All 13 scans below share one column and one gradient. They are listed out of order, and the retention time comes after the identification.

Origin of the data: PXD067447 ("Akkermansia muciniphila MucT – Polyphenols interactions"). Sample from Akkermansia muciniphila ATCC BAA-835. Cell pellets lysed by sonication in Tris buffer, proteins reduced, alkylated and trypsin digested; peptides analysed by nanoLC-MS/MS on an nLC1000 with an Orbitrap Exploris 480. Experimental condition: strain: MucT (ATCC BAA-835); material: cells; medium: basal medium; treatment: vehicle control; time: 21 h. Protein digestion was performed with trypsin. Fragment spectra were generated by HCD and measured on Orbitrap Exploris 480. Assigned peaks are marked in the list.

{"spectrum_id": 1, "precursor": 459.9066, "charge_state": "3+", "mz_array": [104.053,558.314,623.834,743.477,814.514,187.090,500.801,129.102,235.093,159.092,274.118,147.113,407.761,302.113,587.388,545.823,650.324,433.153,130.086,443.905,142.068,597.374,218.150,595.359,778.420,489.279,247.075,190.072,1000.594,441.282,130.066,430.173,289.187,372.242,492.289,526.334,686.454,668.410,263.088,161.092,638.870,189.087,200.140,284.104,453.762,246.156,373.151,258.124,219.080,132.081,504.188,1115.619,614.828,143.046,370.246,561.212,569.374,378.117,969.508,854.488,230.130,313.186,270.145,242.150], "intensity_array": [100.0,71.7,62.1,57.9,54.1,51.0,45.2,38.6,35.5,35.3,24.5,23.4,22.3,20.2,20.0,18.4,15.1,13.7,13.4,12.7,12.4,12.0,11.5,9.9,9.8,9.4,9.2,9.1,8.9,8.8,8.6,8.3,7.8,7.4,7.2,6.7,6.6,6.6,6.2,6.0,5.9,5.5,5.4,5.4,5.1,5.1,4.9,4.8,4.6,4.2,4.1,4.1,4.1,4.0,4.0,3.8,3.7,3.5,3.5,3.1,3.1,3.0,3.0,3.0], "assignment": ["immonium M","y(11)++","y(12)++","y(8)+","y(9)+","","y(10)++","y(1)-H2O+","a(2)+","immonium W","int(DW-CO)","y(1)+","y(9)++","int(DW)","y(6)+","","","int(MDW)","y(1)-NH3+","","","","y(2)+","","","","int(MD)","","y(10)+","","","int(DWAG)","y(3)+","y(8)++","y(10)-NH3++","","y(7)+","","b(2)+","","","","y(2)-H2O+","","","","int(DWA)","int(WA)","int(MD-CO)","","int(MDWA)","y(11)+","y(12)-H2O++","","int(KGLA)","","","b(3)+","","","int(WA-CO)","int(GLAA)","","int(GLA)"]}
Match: MMDWAGVKGLAAK, 0.99
RT: 29.2 min

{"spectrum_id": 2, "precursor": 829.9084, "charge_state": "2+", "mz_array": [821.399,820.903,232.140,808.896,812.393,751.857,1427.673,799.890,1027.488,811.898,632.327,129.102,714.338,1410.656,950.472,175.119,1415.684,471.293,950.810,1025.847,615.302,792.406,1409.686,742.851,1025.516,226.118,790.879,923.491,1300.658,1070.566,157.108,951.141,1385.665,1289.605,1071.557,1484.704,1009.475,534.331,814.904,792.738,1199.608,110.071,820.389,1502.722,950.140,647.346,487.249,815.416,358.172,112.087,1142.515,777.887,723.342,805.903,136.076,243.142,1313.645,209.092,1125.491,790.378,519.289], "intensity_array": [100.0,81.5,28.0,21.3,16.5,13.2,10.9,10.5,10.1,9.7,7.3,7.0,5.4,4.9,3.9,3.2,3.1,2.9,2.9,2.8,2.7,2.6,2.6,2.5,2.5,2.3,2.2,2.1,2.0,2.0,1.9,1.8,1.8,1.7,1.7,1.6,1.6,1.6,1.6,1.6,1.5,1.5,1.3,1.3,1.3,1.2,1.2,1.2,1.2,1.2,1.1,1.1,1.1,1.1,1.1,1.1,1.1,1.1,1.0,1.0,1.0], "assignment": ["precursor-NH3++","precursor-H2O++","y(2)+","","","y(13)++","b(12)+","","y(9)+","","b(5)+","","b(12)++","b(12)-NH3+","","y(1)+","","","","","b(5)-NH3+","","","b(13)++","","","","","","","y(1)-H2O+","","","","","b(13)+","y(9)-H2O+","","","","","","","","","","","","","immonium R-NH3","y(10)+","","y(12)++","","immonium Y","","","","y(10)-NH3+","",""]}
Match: RGRFDSMVYSLDGR, 0.99
RT: 25.8 min

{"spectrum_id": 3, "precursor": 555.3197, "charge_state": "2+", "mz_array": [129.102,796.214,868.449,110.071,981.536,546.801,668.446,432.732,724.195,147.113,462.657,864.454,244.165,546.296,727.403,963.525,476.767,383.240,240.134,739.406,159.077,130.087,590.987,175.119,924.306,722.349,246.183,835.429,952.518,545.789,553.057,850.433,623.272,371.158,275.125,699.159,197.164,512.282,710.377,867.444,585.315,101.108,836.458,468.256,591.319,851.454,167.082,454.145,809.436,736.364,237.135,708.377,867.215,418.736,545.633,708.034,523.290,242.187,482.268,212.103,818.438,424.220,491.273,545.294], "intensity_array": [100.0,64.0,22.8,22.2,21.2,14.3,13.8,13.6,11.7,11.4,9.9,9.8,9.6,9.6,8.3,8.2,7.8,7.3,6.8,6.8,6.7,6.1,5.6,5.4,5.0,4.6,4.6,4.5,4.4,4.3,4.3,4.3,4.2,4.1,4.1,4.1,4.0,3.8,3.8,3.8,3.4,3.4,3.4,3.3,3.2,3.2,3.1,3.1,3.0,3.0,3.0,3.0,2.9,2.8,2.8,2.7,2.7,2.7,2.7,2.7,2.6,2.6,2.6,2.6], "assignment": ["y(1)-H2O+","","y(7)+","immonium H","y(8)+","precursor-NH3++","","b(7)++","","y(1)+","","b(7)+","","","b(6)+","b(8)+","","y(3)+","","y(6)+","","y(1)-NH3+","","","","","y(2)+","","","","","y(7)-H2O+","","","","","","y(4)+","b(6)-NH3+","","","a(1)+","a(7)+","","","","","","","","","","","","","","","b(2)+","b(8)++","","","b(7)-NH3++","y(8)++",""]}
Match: KLENLEHVK, 0.99
RT: 10.3 min

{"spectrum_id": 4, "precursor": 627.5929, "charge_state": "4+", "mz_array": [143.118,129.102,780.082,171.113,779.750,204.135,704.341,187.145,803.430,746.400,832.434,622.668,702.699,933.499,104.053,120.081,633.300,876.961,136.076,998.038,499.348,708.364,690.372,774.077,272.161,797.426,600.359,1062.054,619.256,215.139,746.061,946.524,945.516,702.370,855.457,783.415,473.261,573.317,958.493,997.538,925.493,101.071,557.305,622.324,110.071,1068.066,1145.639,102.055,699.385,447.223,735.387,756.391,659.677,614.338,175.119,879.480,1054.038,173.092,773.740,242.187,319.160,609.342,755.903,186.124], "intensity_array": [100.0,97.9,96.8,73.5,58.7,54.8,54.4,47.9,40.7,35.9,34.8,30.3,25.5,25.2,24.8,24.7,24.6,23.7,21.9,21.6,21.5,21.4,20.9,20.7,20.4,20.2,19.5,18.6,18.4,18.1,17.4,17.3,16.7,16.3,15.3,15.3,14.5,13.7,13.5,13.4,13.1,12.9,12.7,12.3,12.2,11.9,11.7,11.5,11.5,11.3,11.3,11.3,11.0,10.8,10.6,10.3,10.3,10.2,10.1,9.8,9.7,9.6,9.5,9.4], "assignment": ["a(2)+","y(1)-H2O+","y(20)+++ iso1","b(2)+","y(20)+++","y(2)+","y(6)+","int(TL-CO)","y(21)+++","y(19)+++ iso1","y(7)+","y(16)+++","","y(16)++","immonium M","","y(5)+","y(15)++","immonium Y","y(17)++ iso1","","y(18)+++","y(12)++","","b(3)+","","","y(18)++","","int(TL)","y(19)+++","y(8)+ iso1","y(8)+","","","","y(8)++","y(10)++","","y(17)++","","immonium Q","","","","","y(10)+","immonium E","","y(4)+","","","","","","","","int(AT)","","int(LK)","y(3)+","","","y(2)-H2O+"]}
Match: VATLEQLNKMYASLLKAWQDGK, 0.99
RT: 51.0 min

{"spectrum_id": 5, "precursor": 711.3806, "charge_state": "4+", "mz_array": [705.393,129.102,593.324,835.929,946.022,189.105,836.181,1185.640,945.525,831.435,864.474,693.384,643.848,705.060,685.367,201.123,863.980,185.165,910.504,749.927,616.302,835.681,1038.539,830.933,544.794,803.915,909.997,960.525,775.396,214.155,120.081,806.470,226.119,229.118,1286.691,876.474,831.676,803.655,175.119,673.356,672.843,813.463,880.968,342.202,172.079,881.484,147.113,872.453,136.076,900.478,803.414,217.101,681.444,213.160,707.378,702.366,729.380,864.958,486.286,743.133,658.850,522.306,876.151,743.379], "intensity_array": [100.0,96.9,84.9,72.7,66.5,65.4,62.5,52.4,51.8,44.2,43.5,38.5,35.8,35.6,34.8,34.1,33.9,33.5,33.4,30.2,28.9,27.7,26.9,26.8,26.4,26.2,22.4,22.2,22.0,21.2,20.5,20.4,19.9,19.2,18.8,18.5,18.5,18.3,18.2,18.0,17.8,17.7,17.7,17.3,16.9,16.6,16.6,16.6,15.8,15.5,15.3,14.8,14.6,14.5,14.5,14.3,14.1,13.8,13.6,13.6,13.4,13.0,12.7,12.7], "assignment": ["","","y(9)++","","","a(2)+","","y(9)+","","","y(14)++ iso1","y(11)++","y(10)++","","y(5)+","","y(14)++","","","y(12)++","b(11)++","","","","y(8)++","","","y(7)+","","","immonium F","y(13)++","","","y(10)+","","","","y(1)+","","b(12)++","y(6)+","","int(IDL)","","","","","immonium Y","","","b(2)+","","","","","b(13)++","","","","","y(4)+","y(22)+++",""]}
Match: CIDKTKEQGIDLIVTPQFKYYLAR, 0.90
RT: 34.1 min

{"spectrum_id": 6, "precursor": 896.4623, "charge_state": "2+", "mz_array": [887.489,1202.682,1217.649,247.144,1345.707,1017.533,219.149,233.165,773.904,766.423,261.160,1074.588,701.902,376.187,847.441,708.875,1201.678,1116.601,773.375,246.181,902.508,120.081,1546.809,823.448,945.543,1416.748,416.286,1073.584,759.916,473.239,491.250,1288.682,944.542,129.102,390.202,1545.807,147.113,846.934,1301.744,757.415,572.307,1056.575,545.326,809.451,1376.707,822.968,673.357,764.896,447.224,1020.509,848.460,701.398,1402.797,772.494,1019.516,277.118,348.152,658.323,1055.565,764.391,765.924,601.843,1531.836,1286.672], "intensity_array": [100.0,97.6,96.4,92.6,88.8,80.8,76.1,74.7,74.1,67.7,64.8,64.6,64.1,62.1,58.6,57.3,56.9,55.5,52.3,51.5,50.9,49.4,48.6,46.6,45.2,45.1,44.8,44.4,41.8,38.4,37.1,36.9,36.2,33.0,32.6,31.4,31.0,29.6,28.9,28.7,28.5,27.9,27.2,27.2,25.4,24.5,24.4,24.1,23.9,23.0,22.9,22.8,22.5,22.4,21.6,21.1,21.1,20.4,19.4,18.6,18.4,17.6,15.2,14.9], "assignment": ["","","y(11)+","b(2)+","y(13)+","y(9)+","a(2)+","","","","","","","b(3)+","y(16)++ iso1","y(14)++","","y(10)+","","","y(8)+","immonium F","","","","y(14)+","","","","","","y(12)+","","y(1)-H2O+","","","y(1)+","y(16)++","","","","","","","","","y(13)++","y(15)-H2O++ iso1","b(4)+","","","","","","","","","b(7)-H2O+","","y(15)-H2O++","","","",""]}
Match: VFEAGATVDENTLRAAK, 0.90
Likely interfering peptide: FLETVKEGDKVEGIVK, 2+, precursor 896.00. Ions: y(2)+ 246.181, b(2)+ 261.160, b(3)+ 390.202, y(4)+ 416.286, b(4)+ 491.250, y(5)+ 545.326, y(7)+ 772.494, y(9)+ 944.542, y(10)+ 1073.584, y(11)+ 1201.678, b(14)+ 1545.807
RT: 22.3 min

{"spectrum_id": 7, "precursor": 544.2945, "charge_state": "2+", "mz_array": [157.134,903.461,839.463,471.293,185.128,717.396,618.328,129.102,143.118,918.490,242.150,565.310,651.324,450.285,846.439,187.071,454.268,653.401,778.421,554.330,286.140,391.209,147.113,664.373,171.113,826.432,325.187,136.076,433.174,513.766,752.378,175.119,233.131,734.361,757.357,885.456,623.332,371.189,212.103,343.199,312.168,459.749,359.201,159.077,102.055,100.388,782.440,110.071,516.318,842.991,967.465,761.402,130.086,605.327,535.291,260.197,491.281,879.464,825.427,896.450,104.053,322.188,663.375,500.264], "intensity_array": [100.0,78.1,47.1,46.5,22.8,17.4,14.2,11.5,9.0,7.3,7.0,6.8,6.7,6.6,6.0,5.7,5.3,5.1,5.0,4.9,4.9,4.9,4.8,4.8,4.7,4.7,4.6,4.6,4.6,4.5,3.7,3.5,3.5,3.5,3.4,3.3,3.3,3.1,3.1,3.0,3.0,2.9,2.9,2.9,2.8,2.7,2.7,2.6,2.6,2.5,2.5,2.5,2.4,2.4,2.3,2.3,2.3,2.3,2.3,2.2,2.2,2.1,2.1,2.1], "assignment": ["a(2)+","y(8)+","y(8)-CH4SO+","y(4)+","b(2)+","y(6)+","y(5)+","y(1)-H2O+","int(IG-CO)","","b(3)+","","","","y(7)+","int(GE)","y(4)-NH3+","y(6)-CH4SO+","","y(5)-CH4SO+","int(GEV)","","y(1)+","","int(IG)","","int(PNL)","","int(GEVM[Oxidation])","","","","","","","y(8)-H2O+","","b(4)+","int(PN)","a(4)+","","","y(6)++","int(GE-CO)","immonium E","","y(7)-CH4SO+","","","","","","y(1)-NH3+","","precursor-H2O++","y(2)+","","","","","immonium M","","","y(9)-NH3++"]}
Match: AIGEVM[Oxidation]PNLK, 0.99
Likely interfering peptide: YRAPYTTNVDFRK, 3+, precursor 544.28. Ions: b(3)+ 391.209, y(3)+ 450.285, y(4)+ 565.310, b(5)+ 651.324, y(6)+ 778.421, y(7)+ 879.464, b(8)+ 967.465
RT: 18.4 min

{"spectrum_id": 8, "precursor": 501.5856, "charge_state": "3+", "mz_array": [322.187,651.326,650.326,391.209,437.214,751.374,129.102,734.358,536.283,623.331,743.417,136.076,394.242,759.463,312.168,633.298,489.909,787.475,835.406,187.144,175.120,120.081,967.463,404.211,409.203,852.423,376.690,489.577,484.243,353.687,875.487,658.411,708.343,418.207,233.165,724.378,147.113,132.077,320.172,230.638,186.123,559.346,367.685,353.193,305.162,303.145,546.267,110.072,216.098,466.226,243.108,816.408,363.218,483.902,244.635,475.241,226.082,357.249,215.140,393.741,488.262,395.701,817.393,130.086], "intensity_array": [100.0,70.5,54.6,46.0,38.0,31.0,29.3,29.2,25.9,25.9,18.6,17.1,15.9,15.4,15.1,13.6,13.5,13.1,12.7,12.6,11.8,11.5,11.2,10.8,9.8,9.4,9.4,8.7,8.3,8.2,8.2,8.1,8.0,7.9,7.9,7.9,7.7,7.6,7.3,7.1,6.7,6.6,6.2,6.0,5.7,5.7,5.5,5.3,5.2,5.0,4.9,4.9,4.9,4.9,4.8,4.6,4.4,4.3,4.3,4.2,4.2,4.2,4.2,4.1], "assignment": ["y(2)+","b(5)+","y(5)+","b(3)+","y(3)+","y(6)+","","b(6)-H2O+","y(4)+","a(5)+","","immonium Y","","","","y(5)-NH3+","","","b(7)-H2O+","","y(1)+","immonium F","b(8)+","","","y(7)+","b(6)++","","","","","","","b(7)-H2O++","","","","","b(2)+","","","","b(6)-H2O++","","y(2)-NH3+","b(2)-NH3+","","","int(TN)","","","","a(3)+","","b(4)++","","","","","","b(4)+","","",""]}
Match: YRAPYTTNVDFR, 0.99
RT: 22.7 min

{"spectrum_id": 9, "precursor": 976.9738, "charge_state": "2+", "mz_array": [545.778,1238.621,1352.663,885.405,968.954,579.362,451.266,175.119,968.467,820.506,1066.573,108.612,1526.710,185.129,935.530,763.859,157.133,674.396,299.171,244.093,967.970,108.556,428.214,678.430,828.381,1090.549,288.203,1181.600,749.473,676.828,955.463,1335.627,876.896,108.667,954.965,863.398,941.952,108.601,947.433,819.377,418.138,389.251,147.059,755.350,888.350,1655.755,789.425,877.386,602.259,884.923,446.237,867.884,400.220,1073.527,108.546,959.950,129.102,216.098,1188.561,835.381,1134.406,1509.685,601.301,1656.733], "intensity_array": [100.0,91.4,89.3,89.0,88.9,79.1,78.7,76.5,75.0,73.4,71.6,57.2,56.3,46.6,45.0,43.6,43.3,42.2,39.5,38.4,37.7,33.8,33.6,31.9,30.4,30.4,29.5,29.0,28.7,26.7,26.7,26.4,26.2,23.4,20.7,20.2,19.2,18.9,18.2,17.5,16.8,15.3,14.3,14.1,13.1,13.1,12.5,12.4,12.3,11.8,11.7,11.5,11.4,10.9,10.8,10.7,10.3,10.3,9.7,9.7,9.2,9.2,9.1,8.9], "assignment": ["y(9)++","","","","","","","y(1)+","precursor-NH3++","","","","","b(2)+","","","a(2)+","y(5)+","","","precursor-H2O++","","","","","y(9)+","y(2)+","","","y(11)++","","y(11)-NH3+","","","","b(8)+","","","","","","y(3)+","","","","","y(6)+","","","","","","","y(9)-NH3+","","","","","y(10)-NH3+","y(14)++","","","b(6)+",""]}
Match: ALVGMEFDTAEDRETIR, 0.99
RT: 28.8 min

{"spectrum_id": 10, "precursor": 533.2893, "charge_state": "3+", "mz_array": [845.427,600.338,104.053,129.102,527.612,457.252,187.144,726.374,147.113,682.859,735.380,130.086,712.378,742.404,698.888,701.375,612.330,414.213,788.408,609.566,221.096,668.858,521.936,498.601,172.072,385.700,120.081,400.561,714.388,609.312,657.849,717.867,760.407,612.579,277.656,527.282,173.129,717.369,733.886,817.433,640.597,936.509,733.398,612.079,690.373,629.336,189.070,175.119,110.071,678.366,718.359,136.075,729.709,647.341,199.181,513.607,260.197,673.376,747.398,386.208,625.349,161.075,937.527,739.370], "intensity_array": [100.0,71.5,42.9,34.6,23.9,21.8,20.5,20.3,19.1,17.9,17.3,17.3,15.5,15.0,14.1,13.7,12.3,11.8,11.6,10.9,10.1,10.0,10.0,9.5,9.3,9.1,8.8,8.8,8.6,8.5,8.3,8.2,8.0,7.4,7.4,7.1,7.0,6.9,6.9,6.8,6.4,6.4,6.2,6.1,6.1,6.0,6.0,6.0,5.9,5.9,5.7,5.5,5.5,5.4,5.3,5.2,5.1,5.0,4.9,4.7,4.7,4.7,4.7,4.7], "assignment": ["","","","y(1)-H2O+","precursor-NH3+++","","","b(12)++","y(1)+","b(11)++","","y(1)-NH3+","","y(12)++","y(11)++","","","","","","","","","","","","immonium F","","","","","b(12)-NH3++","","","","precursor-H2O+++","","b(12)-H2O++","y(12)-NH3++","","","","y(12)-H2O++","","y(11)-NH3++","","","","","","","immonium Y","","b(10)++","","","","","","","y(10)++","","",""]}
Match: NSFERYNRLLASK, 0.99
RT: 21.8 min

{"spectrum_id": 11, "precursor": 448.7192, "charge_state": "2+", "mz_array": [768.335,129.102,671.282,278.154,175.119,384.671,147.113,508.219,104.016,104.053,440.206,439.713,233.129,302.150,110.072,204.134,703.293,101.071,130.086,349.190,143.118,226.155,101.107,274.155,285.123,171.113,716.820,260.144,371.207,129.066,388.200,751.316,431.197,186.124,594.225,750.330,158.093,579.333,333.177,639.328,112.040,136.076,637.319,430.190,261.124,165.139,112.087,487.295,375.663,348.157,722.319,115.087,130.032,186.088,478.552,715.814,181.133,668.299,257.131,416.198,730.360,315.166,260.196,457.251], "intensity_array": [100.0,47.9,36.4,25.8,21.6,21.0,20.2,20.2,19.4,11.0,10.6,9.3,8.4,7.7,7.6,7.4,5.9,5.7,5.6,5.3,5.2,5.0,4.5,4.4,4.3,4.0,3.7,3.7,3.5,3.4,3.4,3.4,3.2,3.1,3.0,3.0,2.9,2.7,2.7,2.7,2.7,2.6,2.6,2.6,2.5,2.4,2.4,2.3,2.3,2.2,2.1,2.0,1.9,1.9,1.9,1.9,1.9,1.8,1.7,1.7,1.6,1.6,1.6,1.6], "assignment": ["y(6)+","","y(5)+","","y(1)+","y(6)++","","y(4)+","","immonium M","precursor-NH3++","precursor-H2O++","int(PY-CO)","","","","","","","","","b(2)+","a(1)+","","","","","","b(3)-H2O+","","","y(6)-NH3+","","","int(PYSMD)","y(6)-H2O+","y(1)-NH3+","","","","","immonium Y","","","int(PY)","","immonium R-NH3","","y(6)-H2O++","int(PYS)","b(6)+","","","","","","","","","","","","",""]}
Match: KPYSMDR, 0.99
RT: 8.7 min

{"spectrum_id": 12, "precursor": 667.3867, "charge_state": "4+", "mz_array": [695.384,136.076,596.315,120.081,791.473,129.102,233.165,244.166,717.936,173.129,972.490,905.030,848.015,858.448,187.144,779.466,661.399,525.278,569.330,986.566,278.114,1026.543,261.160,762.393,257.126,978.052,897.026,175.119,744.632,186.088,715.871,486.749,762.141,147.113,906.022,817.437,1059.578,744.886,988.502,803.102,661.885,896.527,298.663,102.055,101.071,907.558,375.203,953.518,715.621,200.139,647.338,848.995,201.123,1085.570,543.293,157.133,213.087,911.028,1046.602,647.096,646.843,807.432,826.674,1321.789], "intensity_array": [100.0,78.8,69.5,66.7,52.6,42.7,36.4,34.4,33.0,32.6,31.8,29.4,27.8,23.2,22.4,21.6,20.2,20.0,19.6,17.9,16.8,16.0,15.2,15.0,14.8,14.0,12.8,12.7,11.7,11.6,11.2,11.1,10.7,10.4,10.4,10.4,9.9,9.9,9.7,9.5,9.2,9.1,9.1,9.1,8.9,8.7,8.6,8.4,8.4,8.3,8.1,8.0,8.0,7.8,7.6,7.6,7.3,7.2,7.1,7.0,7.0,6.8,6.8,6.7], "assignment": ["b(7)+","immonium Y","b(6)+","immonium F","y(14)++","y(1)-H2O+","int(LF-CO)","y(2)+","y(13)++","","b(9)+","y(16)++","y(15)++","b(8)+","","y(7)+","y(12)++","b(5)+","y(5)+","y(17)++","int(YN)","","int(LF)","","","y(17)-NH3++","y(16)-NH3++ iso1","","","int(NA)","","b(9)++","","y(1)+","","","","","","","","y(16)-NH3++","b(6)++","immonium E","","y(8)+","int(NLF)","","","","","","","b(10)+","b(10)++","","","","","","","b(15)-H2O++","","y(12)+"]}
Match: RPAAEAVYNLFINATKKPLPVEPK, 0.90
RT: 36.7 min

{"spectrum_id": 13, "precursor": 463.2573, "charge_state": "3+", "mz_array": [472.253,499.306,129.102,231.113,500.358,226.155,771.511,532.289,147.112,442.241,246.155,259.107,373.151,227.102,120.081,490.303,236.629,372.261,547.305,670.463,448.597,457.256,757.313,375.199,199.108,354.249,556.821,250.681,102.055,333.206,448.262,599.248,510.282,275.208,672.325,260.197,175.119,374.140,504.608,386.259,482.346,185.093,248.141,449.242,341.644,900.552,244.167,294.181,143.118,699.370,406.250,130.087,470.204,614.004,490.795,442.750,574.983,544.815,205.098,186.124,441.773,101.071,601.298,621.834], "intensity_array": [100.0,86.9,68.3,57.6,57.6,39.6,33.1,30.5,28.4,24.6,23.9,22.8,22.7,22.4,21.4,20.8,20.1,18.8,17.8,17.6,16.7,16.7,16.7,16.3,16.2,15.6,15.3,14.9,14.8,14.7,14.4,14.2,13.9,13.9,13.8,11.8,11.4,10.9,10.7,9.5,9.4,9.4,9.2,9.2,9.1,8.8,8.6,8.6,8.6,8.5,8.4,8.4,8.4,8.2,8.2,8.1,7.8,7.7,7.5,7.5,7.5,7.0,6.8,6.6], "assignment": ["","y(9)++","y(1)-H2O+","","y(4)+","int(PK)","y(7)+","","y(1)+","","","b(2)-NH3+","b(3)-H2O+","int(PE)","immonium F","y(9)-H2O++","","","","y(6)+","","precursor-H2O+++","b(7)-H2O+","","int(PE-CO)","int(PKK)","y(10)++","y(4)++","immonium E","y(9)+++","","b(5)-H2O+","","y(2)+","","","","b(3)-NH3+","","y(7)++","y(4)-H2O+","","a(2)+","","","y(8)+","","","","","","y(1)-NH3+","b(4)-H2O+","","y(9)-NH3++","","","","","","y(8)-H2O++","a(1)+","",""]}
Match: QFDPETGLPKKK, 0.99
RT: 14.4 min